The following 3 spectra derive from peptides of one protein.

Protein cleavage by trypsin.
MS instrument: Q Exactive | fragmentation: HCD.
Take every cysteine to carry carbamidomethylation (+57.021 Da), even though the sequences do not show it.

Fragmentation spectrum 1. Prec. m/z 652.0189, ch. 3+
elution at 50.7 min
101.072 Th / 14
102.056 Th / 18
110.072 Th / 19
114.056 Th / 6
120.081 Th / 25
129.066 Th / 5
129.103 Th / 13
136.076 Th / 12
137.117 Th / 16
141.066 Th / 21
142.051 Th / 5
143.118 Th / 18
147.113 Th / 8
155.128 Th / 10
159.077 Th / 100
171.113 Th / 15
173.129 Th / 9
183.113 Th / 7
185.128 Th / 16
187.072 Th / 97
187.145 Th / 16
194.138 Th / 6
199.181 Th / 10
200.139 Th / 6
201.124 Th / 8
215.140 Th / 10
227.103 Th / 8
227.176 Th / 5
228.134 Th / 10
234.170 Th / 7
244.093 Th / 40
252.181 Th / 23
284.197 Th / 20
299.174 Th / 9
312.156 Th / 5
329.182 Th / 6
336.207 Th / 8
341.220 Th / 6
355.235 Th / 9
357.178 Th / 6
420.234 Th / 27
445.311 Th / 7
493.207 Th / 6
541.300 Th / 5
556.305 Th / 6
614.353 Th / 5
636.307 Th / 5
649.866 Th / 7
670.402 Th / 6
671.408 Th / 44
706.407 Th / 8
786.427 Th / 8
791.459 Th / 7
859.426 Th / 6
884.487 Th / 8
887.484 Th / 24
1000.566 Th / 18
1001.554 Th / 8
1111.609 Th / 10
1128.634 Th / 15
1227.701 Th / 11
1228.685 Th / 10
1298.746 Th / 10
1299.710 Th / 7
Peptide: DAGEGLLAVQITDPEGK[Label:13C(6)15N(2)]PK[Label:13C(6)15N(2)] - 90%
Interpreted peaks:
101.072 Th / 14 imm. Q
102.056 Th / 18 imm. E
110.072 Th / 19 ?
114.056 Th / 6 ?
120.081 Th / 25 ?
129.066 Th / 5 internal-AG
129.103 Th / 13 ?
136.076 Th / 12 ?
137.117 Th / 16 y1-18
141.066 Th / 21 ?
142.051 Th / 5 ?
143.118 Th / 18 internal-GL-28
147.113 Th / 8 ?
155.128 Th / 10 y1
159.077 Th / 100 a2
171.113 Th / 15 internal-GL
173.129 Th / 9 ?
183.113 Th / 7 ?
185.128 Th / 16 internal-LA
187.072 Th / 97 b2
187.145 Th / 16 internal-IT-28
194.138 Th / 6 internal-GK[Label:13C(6)15N(2)]
199.181 Th / 10 internal-LL-28
200.139 Th / 6 internal-VQ-28
201.124 Th / 8 ?
215.140 Th / 10 internal-IT
227.103 Th / 8 internal-PE
227.176 Th / 5 internal-LL
228.134 Th / 10 internal-VQ
234.170 Th / 7 y2-18
244.093 Th / 40 b3
252.181 Th / 23 y2
284.197 Th / 20 internal-GLL
299.174 Th / 9 internal-AVQ
312.156 Th / 5 ?
329.182 Th / 6 ?
336.207 Th / 8 y6(2+)
341.220 Th / 6 internal-VQI
355.235 Th / 9 internal-GLLA
357.178 Th / 6 internal-GEGL
420.234 Th / 27 internal-PEGK[Label:13C(6)15N(2)]
445.311 Th / 7 y4
493.207 Th / 6 ?
541.300 Th / 5 ?
556.305 Th / 6 y10-17(2+)
614.353 Th / 5 y11(2+)
636.307 Th / 5 ?
649.866 Th / 7 y12(2+)
670.402 Th / 6 ?
671.408 Th / 44 y6
706.407 Th / 8 y13(2+)
786.427 Th / 8 y7
791.459 Th / 7 y15(2+)
859.426 Th / 6 ?
884.487 Th / 8 y17(2+)
887.484 Th / 24 y8
1000.566 Th / 18 y9
1001.554 Th / 8 ?
1111.609 Th / 10 y10-17
1128.634 Th / 15 y10
1227.701 Th / 11 y11
1228.685 Th / 10 ?
1298.746 Th / 10 y12
1299.710 Th / 7 ?

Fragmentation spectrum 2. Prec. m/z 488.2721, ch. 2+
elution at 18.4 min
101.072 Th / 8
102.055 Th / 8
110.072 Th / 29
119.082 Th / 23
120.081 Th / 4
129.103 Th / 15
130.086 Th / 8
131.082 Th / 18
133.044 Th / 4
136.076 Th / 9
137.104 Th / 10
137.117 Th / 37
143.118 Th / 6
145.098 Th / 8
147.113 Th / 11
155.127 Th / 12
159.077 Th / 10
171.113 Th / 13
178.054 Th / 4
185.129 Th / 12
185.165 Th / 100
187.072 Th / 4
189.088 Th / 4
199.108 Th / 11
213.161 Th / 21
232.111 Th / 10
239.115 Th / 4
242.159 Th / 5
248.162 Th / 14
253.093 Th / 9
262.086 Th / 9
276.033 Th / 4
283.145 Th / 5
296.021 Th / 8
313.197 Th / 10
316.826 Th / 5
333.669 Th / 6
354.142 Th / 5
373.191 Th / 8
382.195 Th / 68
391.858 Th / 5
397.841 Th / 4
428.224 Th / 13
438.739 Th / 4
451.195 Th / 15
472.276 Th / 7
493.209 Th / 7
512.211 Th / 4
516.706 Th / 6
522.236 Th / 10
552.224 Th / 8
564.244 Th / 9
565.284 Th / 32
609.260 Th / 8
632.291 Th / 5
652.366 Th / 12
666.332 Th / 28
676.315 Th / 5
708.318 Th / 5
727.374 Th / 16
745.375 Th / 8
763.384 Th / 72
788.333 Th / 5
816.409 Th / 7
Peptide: VLPTHDASK[Label:13C(6)15N(2)] - 99%
Interpreted peaks:
101.072 Th / 8 ?
102.055 Th / 8 ?
110.072 Th / 29 imm. H
119.082 Th / 23 ?
120.081 Th / 4 ?
129.103 Th / 15 ?
130.086 Th / 8 ?
131.082 Th / 18 internal-AS-28
133.044 Th / 4 ?
136.076 Th / 9 ?
137.104 Th / 10 ?
137.117 Th / 37 y1-18
143.118 Th / 6 ?
145.098 Th / 8 ?
147.113 Th / 11 ?
155.127 Th / 12 y1
159.077 Th / 10 internal-AS
171.113 Th / 13 internal-PT-28
178.054 Th / 4 ?
185.129 Th / 12 ?
185.165 Th / 100 a2
187.072 Th / 4 internal-DA
189.088 Th / 4 ?
199.108 Th / 11 internal-PT
213.161 Th / 21 b2
232.111 Th / 10 ?
239.115 Th / 4 internal-TH
242.159 Th / 5 y2
248.162 Th / 14 ?
253.093 Th / 9 internal-HD
262.086 Th / 9 ?
276.033 Th / 4 ?
283.145 Th / 5 y5(2+)
296.021 Th / 8 ?
313.197 Th / 10 y3
316.826 Th / 5 ?
333.669 Th / 6 y6(2+)
354.142 Th / 5 internal-THD
373.191 Th / 8 y7-18(2+)
382.195 Th / 68 y7(2+)
391.858 Th / 5 ?
397.841 Th / 4 ?
428.224 Th / 13 y4
438.739 Th / 4 y8(2+)
451.195 Th / 15 internal-PTHD
472.276 Th / 7 ?
493.209 Th / 7 ?
512.211 Th / 4 ?
516.706 Th / 6 ?
522.236 Th / 10 ?
552.224 Th / 8 ?
564.244 Th / 9 ?
565.284 Th / 32 y5
609.260 Th / 8 ?
632.291 Th / 5 ?
652.366 Th / 12 ?
666.332 Th / 28 y6
676.315 Th / 5 ?
708.318 Th / 5 ?
727.374 Th / 16 ?
745.375 Th / 8 y7-18
763.384 Th / 72 y7
788.333 Th / 5 ?
816.409 Th / 7 ?

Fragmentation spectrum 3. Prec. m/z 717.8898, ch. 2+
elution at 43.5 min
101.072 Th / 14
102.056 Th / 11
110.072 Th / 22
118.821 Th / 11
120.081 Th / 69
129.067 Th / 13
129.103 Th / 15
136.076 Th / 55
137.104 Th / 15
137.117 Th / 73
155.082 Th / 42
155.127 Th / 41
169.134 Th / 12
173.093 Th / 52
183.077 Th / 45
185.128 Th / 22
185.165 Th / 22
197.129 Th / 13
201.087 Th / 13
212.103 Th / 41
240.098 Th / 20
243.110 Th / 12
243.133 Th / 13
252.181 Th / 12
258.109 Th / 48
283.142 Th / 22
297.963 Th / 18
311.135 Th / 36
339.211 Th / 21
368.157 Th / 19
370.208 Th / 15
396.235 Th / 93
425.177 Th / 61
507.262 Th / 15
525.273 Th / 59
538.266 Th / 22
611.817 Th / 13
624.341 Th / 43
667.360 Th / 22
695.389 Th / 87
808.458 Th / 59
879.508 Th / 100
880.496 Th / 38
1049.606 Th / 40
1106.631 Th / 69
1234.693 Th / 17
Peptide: EAGAGGLAIAVEGPSK[Label:13C(6)15N(2)] - 99%
Interpreted peaks:
101.072 Th / 14 internal-AG-28
102.056 Th / 11 a1
110.072 Th / 22 ?
118.821 Th / 11 ?
120.081 Th / 69 ?
129.067 Th / 13 internal-AG
129.103 Th / 15 ?
136.076 Th / 55 ?
137.104 Th / 15 ?
137.117 Th / 73 y1-18
155.082 Th / 42 internal-GP
155.127 Th / 41 y1
169.134 Th / 12 ?
173.093 Th / 52 a2
183.077 Th / 45 b2-18
185.128 Th / 22 internal-LA
185.165 Th / 22 ?
197.129 Th / 13 ?
201.087 Th / 13 b2
212.103 Th / 41 ?
240.098 Th / 20 b3-18
243.110 Th / 12 internal-GAGG
243.133 Th / 13 ?
252.181 Th / 12 ?
258.109 Th / 48 b3
283.142 Th / 22 ?
297.963 Th / 18 ?
311.135 Th / 36 b4-18
339.211 Th / 21 y3
368.157 Th / 19 b5-18
370.208 Th / 15 ?
396.235 Th / 93 y4
425.177 Th / 61 b6-18
507.262 Th / 15 y5-18
525.273 Th / 59 y5
538.266 Th / 22 b7-18
611.817 Th / 13 ?
624.341 Th / 43 y6
667.360 Th / 22 ?
695.389 Th / 87 y7
808.458 Th / 59 y8
879.508 Th / 100 y9
880.496 Th / 38 ?
1049.606 Th / 40 y11
1106.631 Th / 69 y12
1234.693 Th / 17 y14

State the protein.
Filamin-A (FLNA, P21333, Homo sapiens).